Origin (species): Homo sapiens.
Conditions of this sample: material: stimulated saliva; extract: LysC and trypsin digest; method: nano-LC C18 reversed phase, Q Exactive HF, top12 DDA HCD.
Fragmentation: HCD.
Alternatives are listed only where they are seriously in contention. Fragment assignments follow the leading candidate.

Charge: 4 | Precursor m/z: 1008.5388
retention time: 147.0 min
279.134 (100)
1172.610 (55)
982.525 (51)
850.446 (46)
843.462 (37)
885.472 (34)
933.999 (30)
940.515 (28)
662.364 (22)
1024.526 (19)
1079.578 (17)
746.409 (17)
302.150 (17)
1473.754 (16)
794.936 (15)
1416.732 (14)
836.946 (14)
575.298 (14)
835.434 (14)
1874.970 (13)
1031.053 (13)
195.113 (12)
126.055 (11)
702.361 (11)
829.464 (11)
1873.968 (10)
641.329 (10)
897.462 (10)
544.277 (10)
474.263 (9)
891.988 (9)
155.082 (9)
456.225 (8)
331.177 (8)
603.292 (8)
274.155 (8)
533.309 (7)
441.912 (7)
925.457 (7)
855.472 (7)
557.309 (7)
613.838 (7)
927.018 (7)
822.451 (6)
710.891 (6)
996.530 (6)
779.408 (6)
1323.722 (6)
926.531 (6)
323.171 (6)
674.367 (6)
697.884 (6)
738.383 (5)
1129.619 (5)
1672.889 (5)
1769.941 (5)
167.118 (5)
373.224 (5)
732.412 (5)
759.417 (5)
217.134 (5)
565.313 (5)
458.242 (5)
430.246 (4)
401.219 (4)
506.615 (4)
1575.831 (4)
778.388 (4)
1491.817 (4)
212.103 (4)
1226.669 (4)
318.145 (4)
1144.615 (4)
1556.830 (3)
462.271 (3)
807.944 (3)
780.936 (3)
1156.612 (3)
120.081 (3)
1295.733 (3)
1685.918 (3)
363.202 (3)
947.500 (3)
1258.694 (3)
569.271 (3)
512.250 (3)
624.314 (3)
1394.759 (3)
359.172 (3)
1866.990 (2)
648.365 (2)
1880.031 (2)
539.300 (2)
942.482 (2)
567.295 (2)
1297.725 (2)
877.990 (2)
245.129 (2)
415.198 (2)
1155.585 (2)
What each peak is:
ion	m/z
y2	279.134
b12	1172.610
y19++	982.525
b9	850.446
y17++	885.472
y18++	933.999
y21++	1079.578
internal-PFG	302.150
b15	1473.754
b14	1416.732
y16++	836.946
y8	835.434
b19 isotope	1874.970
y20++	1031.053
internal-PP	195.113
b19	1873.968
y6	641.329
y5	544.277
b2	155.082
internal-PFGPG	456.225
internal-PFGPGF	603.292
internal-PPGPLA	533.309
internal-PPPPPA	557.309
a9	822.451
b8	779.408
internal-PPQ	323.171
y7	738.383
y16	1672.889
y17	1769.941
internal-PP-CO	167.118
internal-PF-CO	217.134
internal-PGFV	401.219
y15	1575.831
internal-GPG	212.103
b3	318.145
y11-NH3	1144.615
internal-PPGPL	462.271
immonium F	120.081
internal-PPPA	363.202
b10	947.500
y12	1258.694
b6	569.271
b5	512.250
internal-PPQPFG	624.314
internal-FGPG	359.172
y18	1866.990
internal-PPQPF	567.295
internal-PF	245.129
b4	415.198
b12-NH3	1155.585
Ranked matches: {"GPYPPGPLAPPQPFGPGFVPPPPPPPYGPGRIPPPPPAPY": "very high, 99%"}
Modified residues: none; Mass error: +7.1 ppm; Intensity explained: 62%; Species: Homo sapiens; Observed mass: 4030.126 Da